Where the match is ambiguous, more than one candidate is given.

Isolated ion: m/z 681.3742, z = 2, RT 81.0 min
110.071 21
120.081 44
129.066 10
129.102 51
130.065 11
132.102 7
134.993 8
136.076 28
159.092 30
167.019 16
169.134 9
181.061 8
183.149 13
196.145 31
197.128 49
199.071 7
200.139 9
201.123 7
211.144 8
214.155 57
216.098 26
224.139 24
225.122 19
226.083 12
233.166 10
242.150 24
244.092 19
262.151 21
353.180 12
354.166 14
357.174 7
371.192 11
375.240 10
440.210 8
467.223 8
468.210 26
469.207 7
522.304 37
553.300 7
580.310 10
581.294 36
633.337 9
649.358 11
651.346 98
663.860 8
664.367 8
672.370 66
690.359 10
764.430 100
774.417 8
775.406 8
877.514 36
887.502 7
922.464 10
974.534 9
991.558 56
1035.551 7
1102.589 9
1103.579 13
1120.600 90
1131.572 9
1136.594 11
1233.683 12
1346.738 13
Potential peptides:
1. QLENLIEFIRS (0.99)
Calculated mass: 1360.7351 Da
Mass error: -0.9 ppm
Bonds covered: 8 of 10
Neutral mass: 1360.734 Da
Fragment assignments:
y6	764.430
y5	651.346
y9	1120.600
p-H2O 2+	672.370
a2	214.155
y8	991.558
imm(F)	120.081
y4	522.304
b5-NH3	581.294
y7	877.514
internal EN-CO	216.098
b4-NH3	468.210
b2-H2O	224.139
b2	242.150
y2	262.151
b2-NH3	225.122
internal EN	244.092
b3-NH3	354.166
y9-NH3	1103.579
internal EN-H2O	226.083
b3-H2O	353.180
y10	1233.683
b3	371.192
b5-H2O	580.310
y5-H2O	633.337
y9-H2O	1102.589
y8-NH3	974.534
b4-H2O	467.223
internal LEN	357.174

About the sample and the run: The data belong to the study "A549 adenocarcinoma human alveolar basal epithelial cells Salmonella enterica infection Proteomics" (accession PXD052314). Organisms in this study: Escherichia coli and Homo sapiens. Sample details: strain: A549; material: cells. The peptides went into the measurement without being digested by a protease. MS2 spectra: HCD, acquired on Orbitrap Exploris 480.